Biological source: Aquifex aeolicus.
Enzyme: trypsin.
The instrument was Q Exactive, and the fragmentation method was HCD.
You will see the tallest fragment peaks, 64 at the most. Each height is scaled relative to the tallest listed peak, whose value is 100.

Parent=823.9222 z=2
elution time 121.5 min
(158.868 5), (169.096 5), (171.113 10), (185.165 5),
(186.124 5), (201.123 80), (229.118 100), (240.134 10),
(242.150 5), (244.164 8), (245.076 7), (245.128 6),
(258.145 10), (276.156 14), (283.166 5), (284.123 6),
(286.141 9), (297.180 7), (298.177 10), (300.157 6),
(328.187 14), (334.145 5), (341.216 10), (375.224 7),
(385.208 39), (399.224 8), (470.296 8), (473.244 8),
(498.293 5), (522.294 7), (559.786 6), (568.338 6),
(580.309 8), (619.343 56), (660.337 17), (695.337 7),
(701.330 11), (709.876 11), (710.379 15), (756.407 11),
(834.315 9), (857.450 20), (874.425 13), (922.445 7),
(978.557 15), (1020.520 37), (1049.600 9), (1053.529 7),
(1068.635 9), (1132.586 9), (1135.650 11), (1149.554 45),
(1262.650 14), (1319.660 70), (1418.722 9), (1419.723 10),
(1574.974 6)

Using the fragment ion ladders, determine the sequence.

The precursor's neutral mass is 1645.830 Da, given m/z 823.9222 and charge 2+.

Reading from the C-terminal end, the y series starts at water plus a proton (19.018):
y2 276.156: +257.138 = possibly E + K, or R + T
y3 375.224: +99.068 = V
y4 522.294: +147.070 = F
y5 619.343: +97.049 = P
y6 756.407: +137.064 = H
y7 857.450: +101.043 = T
y8 1020.520: +163.070 = Y
y9 1149.554: +129.034 = E
y10 1262.650: +113.096 = L/I
y11 1319.660: +57.010 = G
y12 1418.722: +99.062 = V
Subtracting the last y ion from MH+: 228.12 = possibly D + L/I, or E + V

From the N-terminus, the b series, with one proton (1.007) as its origin:
b2 229.118: +228.111 = possibly D + L/I, or E + V, or M + P
b3 328.187: +99.069 = V
b4 385.208: +57.021 = G
b5 498.293: +113.085 = L/I

From these steps alone: {228.111}VGLEYTHPFV{257.138}. Any L could be I.

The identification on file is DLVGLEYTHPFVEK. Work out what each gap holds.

228.111 = DL (calculated 228.111)
257.138 = EK (calculated 257.138)
Calculated mass 1645.835 Da; observed 1645.830 Da.

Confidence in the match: 99%
Explained peaks:
  276.156 y2
  375.224 y3
  522.294 y4
  619.343 y5
  756.407 y6
  857.450 y7
  1020.520 y8
  1149.554 y9
  1262.650 y10
  1319.660 y11
  660.337 y11++
  1418.722 y12
  709.876 y12++
  229.118 b2
  328.187 b3
  385.208 b4
  498.293 b5
  258.145 y2-H2O
  201.123 a2
  470.296 a5
  171.113 internal GL
  245.128 internal PF
  300.157 internal GLE
  399.224 internal VGLE
  710.379 y12++ isotope
  1419.723 y12 isotope